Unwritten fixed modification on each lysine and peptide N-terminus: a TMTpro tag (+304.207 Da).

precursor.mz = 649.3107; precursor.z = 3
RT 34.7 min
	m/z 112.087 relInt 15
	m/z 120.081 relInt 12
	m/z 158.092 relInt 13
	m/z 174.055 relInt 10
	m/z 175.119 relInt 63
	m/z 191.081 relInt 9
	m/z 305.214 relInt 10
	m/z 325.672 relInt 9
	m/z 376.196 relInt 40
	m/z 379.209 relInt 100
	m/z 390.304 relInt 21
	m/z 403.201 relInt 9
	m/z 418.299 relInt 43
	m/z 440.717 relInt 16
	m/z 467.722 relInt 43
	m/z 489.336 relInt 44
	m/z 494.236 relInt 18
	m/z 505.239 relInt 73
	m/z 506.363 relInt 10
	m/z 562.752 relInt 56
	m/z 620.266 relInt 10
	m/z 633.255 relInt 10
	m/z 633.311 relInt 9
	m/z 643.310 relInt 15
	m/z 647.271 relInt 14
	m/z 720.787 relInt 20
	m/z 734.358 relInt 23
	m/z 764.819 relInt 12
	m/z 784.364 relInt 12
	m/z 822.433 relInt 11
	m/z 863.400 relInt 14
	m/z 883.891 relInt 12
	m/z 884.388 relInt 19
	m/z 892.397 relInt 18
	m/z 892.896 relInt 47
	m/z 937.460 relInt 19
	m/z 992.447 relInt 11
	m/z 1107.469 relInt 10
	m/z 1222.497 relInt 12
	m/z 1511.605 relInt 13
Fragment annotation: 112.087 imm(R-NH3) | 120.081 imm(F) | 158.092 y1-NH3 | 175.119 y1 | 305.214 whole tag | 325.672 y5++ | 376.196 y6++ | 379.209 y3 | 390.304 a1 | 418.299 b1 | 440.717 y7++ | 489.336 b2 | 494.236 y4 | 505.239 y8++ | 562.752 y9++ | 620.266 y10++ | 633.311 y5-NH3 | 643.310 precursor-H2O+++ | 720.787 y11-NH3++ | 734.358 y6-NH3 | 764.819 y12++ | 784.364 b10++ | 822.433 b4 | 863.400 y7-NH3 | 937.460 b5 | 992.447 y8-NH3 | 1107.469 y9-NH3 | 1222.497 y10-NH3 | 1511.605 y12-NH3
Match: IAW[Dioxidation]DDEETRDGFR [good, 90%]
Mods: dioxidation on W3; Share of listed intensity explained: 78%; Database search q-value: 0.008; From protein: Propionyl-CoA carboxylase alpha chain, mitochondrial (Pcca, Q91ZA3); Species: Mus musculus; Neutral mass: 1944.910 Da; Stretches of unproven order: G11-F12

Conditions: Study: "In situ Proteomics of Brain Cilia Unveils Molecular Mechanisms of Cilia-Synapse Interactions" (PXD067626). Sample organism: Mus musculus. Proximity biotinylation with an Arl13b-TurboID knock-in mouse was used to map the proteome of primary cilia in brain and compare it with kidney cilia. Streptavidin-enriched biotinylated proteins from TurboID and control tissues were quantified by multiplexed TMTpro proteomics after high-pH fractionation. The sample: extract: streptavidin-enriched biotinylated proteins; fraction: fraction 3. The peptides come from proteins digested with trypsin. Acquired with HCD fragmentation.